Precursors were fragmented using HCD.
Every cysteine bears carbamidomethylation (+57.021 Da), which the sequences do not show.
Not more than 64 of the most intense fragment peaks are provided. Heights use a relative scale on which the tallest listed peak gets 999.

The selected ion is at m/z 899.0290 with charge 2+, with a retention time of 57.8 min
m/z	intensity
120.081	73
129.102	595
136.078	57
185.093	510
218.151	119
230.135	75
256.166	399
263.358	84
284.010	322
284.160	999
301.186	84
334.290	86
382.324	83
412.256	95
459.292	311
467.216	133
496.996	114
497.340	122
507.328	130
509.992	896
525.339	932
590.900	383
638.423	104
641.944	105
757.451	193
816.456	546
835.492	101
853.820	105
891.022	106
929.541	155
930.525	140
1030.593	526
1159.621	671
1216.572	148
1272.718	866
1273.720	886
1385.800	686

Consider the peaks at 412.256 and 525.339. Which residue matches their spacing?
The step is 113.083; leucine or isoleucine (L/I) has residue mass 113.084 and matches it.

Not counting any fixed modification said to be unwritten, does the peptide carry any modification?
Affirmative: acetylation on the N-terminus.

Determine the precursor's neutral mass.
1796.043 Da, which is the difference m/z − 1.00728 multiplied by 2.

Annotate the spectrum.
284.160: b2
525.339: b4
1273.720: y11 iso1
1272.718: y11
1385.800: y12
1159.621: y10
129.102: y1-18
816.456: y7
1030.593: y9
256.166: a2
459.292: y4
757.451: y13(2+)
929.541: y8
507.328: b4-18
218.151: y2
638.423: b5
412.256: b3

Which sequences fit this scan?
(ac)-IQKIIETLTQQLQAK
P(correct): 99%
Alternative assignments: none

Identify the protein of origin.
Prefoldin subunit 2 (PFDN2, Q9UHV9), residues 97 to 111.

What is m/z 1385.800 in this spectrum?
You are looking at y12 at m/z 1385.800, which corresponds to the last 12 residues (IIETLTQQLQAK), charge 1+.

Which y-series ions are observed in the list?
y2, y4, y7, y8, y9, y10, y11, y12 and y13.